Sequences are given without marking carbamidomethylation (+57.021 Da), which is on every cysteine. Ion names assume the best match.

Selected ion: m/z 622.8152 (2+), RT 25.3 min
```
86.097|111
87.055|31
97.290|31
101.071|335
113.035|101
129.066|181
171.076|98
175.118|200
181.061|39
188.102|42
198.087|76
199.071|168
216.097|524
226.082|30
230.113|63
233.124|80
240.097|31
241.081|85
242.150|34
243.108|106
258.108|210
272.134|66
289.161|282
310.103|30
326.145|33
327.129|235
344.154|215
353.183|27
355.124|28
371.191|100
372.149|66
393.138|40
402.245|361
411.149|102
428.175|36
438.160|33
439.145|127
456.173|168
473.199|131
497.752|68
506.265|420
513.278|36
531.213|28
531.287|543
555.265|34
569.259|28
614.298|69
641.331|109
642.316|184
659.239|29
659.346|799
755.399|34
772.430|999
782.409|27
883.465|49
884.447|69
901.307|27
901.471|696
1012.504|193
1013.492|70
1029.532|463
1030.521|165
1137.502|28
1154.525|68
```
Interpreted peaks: 175.118: y1 +R, 531.287: y4 +QDI, 659.346: y5 +Q, 772.430: y6 +L, 901.471: y7 +E, 1029.532: y8 +Q, 129.066: b2 +GA, 216.097: b3 +S, 344.154: b4 +Q, 473.199: b5 +E, 513.278: y4-H2O, 641.331: y5-H2O, 642.316: y5-NH3, 755.399: y6-NH3, 883.465: y7-H2O, 884.447: y7-NH3, 1012.504: y8-NH3, 506.265: y8-H2O++, 198.087: b3-H2O, 326.145: b4-H2O, 327.129: b4-NH3, 456.173: b5-NH3, 569.259: b6-NH3, 101.071: a2, 188.102: a3, 614.298: parent-NH3++, 230.113: int. QE-CO, 240.097: int. QE-H2O, 242.150: int. LQ, 258.108: int. QE, 353.183: int. QEL-H2O, 371.191: int. QEL, 372.149: int. QQD, 86.097: immonium L/I
Matches: {"GASQELQQDIR": 0.75}
Precursor neutral mass: 1243.616 Da

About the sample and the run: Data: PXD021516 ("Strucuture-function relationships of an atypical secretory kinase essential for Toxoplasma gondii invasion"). Species: Toxoplasma gondii GT1. RON4 immunoprecipitate run into SDS-PAGE gel, in-gel trypsin digestion, nanoLC (Easy nLC 1000, C18) on Q Exactive Plus Orbitrap. Proteins were subjected to digestion with trypsin. Instrument for these spectra: Q Exactive Plus.